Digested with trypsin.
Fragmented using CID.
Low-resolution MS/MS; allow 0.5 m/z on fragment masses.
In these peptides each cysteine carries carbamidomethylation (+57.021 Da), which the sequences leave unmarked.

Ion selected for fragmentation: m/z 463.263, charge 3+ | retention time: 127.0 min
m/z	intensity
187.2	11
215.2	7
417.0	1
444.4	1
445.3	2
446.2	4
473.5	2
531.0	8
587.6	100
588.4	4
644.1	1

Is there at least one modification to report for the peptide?
None to report.

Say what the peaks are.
{"y3 +IRR": 444.4, "y8^2": 531.0, "y9^2 +I": 587.6, "b2 +TI": 215.2, "a2": 187.2}

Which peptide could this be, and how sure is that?
1. TIIDLIDCIRR - 99%

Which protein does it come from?
Plastin-3 (CGI_10020447, K1R2D6), residues 441 to 451; the same sequence is also encoded elsewhere (other genes: 5).